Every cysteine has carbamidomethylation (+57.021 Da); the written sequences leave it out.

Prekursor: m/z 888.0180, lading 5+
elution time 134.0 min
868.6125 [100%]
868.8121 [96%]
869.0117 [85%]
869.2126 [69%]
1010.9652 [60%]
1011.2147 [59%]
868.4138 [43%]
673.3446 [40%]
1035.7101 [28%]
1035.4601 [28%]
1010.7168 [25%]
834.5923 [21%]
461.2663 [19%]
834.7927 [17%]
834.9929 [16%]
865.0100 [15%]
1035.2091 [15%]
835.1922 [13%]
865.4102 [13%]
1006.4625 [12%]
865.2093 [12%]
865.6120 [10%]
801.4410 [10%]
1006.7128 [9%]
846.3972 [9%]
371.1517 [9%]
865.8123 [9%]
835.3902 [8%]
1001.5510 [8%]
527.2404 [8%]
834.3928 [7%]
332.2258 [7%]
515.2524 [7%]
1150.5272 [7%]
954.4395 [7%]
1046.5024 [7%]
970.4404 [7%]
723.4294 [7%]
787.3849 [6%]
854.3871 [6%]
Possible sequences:
- VAKPDLVHQEAVDKEESYESSGEHES[+79.9663]LTMESLKPDEGKK, very low
- VAKPDLVHQEAVDKEESYESSGEHESLT[+79.9663]MESLKPDEGKK, very low
- VAKPDLVHQEAVDKEESYES[+79.9663]SGEHESLTMESLKPDEGKK, very low
- VAKPDLVHQEAVDKEESYESS[+79.9663]GEHESLTMESLKPDEGKK, very low
The doubt is over which residue is modified.
Precursor neutral mass: 4435.054 Da
Matched peaks (first sequence):
868.6125 [100%] prec-98(5+)+i
868.8121 [96%] prec-98(5+)+2i
869.0117 [85%] prec-98(5+)+3i
869.2126 [69%] unknown
1010.9652 [60%] unknown
1011.2147 [59%] unknown
868.4138 [43%] prec-98(5+)
673.3446 [40%] y6
1035.7101 [28%] unknown
1035.4601 [28%] unknown
1010.7168 [25%] unknown
834.5923 [21%] unknown
461.2663 [19%] y4
834.7927 [17%] unknown
834.9929 [16%] unknown
865.0100 [15%] unknown
1035.2091 [15%] unknown
835.1922 [13%] unknown
865.4102 [13%] unknown
1006.4625 [12%] unknown
865.2093 [12%] unknown
865.6120 [10%] unknown
801.4410 [10%] y7
1006.7128 [9%] unknown
846.3972 [9%] unknown
371.1517 [9%] unknown
865.8123 [9%] unknown
835.3902 [8%] unknown
1001.5510 [8%] y9
527.2404 [8%] internal PDEGK
834.3928 [7%] unknown
332.2258 [7%] y3
515.2524 [7%] unknown
1150.5272 [7%] y21-98(2+)
954.4395 [7%] unknown
1046.5024 [7%] unknown
970.4404 [7%] unknown
723.4294 [7%] b7
787.3849 [6%] unknown
854.3871 [6%] unknown

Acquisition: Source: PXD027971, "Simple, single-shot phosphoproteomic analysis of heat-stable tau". The study's record names Macaca mulatta and Rattus norvegicus. The digest was prepared with trypsin. The instrument was Q Exactive.